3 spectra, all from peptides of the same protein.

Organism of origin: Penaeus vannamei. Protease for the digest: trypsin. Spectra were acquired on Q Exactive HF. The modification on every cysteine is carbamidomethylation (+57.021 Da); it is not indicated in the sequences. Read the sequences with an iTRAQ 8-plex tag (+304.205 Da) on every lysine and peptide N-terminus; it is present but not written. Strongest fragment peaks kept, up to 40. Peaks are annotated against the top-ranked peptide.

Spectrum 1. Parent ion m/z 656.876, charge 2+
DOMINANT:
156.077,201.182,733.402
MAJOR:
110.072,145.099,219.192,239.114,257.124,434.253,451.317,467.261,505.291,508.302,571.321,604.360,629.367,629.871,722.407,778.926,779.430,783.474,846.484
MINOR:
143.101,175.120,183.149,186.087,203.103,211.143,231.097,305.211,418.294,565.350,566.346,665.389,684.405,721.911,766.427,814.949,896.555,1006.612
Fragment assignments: y1+ +H at 156.077, y2+ +T at 257.124, y4+ +PL at 467.261, b1+ +E at 434.253, b2+ +A at 505.291, b3+ +V at 604.360, b4+ +E at 733.402, b5+ +L at 846.484, y2-H2O+ at 239.114, int LP-CO at 183.149, int LP at 211.143, immonium H at 110.072, intact tag at 305.211
Possible identities:
1. EAVELPLTH (99%)

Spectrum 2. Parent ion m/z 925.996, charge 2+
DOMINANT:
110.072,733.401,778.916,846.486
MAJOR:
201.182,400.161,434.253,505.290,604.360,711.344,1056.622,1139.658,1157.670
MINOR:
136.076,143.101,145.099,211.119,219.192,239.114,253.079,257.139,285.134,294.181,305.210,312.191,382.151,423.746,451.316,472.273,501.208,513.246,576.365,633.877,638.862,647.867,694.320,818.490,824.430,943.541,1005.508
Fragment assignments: y5+ at 694.320, y8+ +PLT at 1005.508, b1+ +E at 434.253, b2+ +A at 505.290, b3+ +V at 604.360, b4+ +E at 733.401, b5+ +L at 846.486, b6+ +P at 943.541, b7+ +L at 1056.622, b8+ +T at 1157.670, b9++ +H at 647.867, b11++ +FD at 778.916, b8-H2O+ at 1139.658, b9-H2O++ at 638.862, a3+ at 576.365, a5+ at 818.490, int TH-CO at 211.119, int TH at 239.114, int HF-CO at 257.139, int HF at 285.134, int PLT-H2O at 294.181, int PLT at 312.191, int HFD at 400.161, int THFD at 501.208, int HFDL at 513.246, int PLTHFD at 711.344, immonium H at 110.072, immonium Y at 136.076, intact tag at 305.210
Possible identities:
1. EAVELPLTHFDLY (99%)

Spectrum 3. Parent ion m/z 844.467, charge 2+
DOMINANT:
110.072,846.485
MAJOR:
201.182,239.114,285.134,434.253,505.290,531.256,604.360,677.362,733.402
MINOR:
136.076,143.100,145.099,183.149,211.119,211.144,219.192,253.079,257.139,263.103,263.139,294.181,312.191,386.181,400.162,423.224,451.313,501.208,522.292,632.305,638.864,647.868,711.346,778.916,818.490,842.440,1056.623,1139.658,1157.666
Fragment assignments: y4+ at 531.256, y5+ +T at 632.305, y7+ +PL at 842.440, b1+ +E at 434.253, b2+ +A at 505.290, b3+ +V at 604.360, b4+ +E at 733.402, b5+ +L at 846.485, b7+ +PL at 1056.623, b8+ +T at 1157.666, b9++ +H at 647.868, b11++ +FD at 778.916, b8-H2O+ at 1139.658, b9-H2O++ at 638.864, a5+ at 818.490, int LP-CO at 183.149, int TH-CO at 211.119, int LP at 211.144, int TH at 239.114, int HF-CO at 257.139, int FD at 263.103, int HF at 285.134, int PLT-H2O at 294.181, int PLT at 312.191, int THF at 386.181, int HFD at 400.162, int THFD at 501.208, int PLTHFD at 711.346, immonium H at 110.072
Possible identities:
1. EAVELPLTHFDL (99%)

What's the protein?
26S protease regulatory subunit 6b (C7M84_010941, A0A423T2X3).

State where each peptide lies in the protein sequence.
EAVELPLTH (177-185), EAVELPLTHFDL (177-188), EAVELPLTHFDLY (177-189).

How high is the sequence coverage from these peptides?
The coverage comes to 13 of 429 residues, or 3%.